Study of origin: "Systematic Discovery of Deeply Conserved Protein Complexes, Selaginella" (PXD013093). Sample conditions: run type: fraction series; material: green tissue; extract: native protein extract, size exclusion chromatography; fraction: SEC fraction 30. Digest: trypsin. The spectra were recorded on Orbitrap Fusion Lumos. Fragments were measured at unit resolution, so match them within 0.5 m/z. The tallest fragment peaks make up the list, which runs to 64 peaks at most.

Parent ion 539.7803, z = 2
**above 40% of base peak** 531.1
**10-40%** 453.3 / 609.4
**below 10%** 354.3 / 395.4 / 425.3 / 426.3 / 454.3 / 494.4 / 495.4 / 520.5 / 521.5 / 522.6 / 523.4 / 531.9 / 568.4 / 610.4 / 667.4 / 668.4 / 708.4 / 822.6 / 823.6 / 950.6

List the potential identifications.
{"QQNVDVTFK": "99%"}

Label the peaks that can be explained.
- 354.3: b(3)-17
- 395.4: y(3)
- 453.3: b(4)-17
- 454.3: b(4)-17 iso1
- 494.4: y(4)
- 495.4: y(4) iso1
- 531.1: parent-18^2
- 568.4: b(5)-17
- 609.4: y(5)
- 610.4: y(5) iso1
- 667.4: b(6)-17
- 668.4: b(6)-17 iso1
- 708.4: y(6)
- 822.6: y(7)
- 823.6: y(7) iso1
- 950.6: y(8)

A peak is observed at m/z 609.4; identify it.
m/z 609.4 is identified as y(5), representing the last 5 residues (DVTFK), charge 1+.

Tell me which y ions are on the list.
y3, y4, y5, y6, y7 and y8.

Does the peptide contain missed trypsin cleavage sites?
Missed cleavages: none.

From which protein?
Uncharacterized protein (SELMODRAFT_406164, D8R1G9), residues 171 to 179 (shared; other genes: 16).